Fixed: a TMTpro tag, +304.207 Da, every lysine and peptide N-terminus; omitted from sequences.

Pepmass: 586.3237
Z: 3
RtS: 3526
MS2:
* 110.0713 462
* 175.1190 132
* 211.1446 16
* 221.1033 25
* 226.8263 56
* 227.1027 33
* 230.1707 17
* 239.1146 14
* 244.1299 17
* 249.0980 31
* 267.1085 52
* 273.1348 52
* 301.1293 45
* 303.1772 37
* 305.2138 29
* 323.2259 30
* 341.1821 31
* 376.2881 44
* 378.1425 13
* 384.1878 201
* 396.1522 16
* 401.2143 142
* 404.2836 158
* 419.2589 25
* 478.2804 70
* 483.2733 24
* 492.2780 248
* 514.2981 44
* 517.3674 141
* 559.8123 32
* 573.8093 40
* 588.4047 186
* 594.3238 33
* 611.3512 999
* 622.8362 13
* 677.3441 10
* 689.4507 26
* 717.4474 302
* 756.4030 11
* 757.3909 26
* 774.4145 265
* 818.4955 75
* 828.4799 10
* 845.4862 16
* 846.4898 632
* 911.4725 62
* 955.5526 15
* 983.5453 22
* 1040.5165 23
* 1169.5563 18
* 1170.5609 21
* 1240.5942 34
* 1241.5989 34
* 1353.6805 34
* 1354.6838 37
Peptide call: VLAEEHYPLPER (confidence 99%)
Theoretical neutral mass: 1755.9480 Da
Intensity explained: 93%
Backbone bonds with an ion: 10 of 11
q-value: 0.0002
Stretches of unproven order: P10-E11
Ions assigned: 110.0713 -> Imm-H, 175.1190 -> y1, 211.1446 -> internal PL, 227.1027 -> internal PE, 239.1146 -> internal EH-CO, 249.0980 -> internal EH-H2O, 267.1085 -> internal EH, 273.1348 -> internal HY-CO, 301.1293 -> internal HY, 305.2138 -> intact tag, 376.2881 -> a1, 378.1425 -> internal EEH-H2O, 384.1878 -> y3-NH3, 396.1522 -> internal EEH, 401.2143 -> y3, 404.2836 -> b1, 483.2733 -> b6-H2O 2+, 492.2780 -> b6 2+, 514.2981 -> y4, 517.3674 -> b2, 573.8093 -> b7 2+, 588.4047 -> b3, 594.3238 -> y5-NH3, 611.3512 -> y5, 677.3441 -> y11 2+, 689.4507 -> a4, 717.4474 -> b4, 756.4030 -> y6-H2O, 757.3909 -> y6-NH3, 774.4145 -> y6, 818.4955 -> a5, 828.4799 -> b5-H2O, 846.4898 -> b5, 911.4725 -> y7, 955.5526 -> a6, 983.5453 -> b6, 1040.5165 -> y8, 1169.5563 -> y9, 1170.5609 -> y9 isotope, 1240.5942 -> y10, 1241.5989 -> y10 isotope, 1353.6805 -> y11, 1354.6838 -> y11 isotope

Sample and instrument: Digestion protease: trypsin. The measurements were made on Orbitrap Fusion Lumos.